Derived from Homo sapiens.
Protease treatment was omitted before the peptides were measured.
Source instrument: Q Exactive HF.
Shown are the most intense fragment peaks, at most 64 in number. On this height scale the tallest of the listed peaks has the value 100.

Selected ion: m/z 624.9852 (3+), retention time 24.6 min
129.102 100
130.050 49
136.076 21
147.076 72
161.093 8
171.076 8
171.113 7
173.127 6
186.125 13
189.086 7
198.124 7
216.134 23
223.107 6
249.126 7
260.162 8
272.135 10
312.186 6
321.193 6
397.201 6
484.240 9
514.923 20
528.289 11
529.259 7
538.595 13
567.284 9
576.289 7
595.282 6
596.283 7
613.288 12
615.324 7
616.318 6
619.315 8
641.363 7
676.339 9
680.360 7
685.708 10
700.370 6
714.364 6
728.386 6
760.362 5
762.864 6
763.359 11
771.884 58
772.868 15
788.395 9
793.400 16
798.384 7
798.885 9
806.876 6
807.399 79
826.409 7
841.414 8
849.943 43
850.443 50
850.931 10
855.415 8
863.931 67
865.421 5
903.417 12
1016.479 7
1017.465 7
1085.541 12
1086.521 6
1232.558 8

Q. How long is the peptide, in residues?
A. It contains 16 residues.

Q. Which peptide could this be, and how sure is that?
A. RDQKLSELDDRADALQ (very high, 99%)

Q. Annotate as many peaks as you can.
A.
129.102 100 unassigned
130.050 49 y1-NH3
136.076 21 unassigned
147.076 72 y1
161.093 8 unassigned
171.076 8 unassigned
171.113 7 unassigned
173.127 6 unassigned
186.125 13 unassigned
189.086 7 unassigned
198.124 7 unassigned
216.134 23 unassigned
223.107 6 unassigned
249.126 7 unassigned
260.162 8 y2
272.135 10 b2
312.186 6 b5-H2O^2+
321.193 6 b5^2+
397.201 6 unassigned
484.240 9 unassigned
514.923 20 unassigned
528.289 11 b4
529.259 7 unassigned
538.595 13 unassigned
567.284 9 unassigned
576.289 7 unassigned
595.282 6 unassigned
596.283 7 unassigned
613.288 12 unassigned
615.324 7 unassigned
616.318 6 unassigned
619.315 8 precursor-NH3^3+
641.363 7 b5
676.339 9 unassigned
680.360 7 unassigned
685.708 10 unassigned
700.370 6 unassigned
714.364 6 b12^2+
728.386 6 y13-H2O^2+
760.362 5 unassigned
762.864 6 b13-H2O^2+
763.359 11 b13-NH3^2+
771.884 58 b13^2+
772.868 15 unassigned
788.395 9 y7
793.400 16 unassigned
798.384 7 b14-H2O^2+
798.885 9 b14-NH3^2+
806.876 6 unassigned
807.399 79 b14^2+
826.409 7 unassigned
841.414 8 unassigned
849.943 43 unassigned
850.443 50 unassigned
850.931 10 unassigned
855.415 8 b15-NH3^2+
863.931 67 b15^2+
865.421 5 unassigned
903.417 12 y8
1016.479 7 unassigned
1017.465 7 unassigned
1085.541 12 b9
1086.521 6 unassigned
1232.558 8 y11

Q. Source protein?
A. Vesicle-associated membrane protein 1 (VAMP1, P23763), residues 58 to 73 (not unique: other genes encoding it, 2).

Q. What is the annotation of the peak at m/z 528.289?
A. mz=528.289; ion=b4; description=the first 4 residues (RDQK), charge 1+

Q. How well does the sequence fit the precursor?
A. Theoretical m/z = 624.9852, thus error = 0.0 ppm.

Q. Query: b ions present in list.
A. b2, b4, b5, b9, b12, b13, b14 and b15.